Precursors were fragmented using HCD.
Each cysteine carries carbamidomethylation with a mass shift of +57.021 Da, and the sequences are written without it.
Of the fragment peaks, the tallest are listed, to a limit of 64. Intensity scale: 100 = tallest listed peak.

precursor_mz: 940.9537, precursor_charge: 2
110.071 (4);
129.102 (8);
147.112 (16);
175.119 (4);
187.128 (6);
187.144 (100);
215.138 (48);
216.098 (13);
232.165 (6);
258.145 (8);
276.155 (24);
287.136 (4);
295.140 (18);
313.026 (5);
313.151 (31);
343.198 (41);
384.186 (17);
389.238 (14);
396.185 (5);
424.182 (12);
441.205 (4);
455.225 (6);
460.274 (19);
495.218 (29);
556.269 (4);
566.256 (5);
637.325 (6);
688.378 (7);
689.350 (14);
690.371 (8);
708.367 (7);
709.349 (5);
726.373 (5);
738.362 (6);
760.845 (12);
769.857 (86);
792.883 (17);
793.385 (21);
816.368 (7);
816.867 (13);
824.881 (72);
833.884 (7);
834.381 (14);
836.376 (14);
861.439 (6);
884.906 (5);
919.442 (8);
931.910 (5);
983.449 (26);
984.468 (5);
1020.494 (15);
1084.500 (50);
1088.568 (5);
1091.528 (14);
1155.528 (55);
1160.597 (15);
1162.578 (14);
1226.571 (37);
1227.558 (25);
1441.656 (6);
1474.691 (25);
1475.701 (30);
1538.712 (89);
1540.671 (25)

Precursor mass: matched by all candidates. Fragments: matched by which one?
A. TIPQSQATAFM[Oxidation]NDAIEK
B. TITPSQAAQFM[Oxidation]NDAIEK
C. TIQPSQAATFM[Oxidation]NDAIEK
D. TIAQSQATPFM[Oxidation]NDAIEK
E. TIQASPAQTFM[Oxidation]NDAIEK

C - TIQPSQAATFM[Oxidation]NDAIEK. Matching b and y ions: 13 for A, 10 for B, 17 for C, 9 for D and 13 for E.

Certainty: 0.99
Identified fragments: 129.102 (y1-18); 147.112 (y1); 187.144 (a2); 215.138 (b2); 216.098 (int SQ); 258.145 (y2-18); 276.155 (y2); 287.136 (int SQA); 295.140 (int QPS-18); 313.151 (int QPS); 343.198 (b3); 384.186 (int PSQA); 389.238 (y3); 441.205 (int QPSQ); 455.225 (int PSQAA); 460.274 (y4); 556.269 (int PSQAAT); 637.325 (b6-18); 689.350 (y6); 708.367 (b7-18); 709.349 (b7-17); 726.373 (b7); 760.845 (y14-18^2); 769.857 (y14^2); 824.881 (y15-18^2); 833.884 (y15^2); 834.381 (y15^2 13C); 836.376 (y7); 983.449 (y8); 1020.494 (y9-64); 1084.500 (y9); 1091.528 (y10-64); 1155.528 (y10); 1162.578 (y11-64); 1226.571 (y11); 1441.656 (y13); 1538.712 (y14)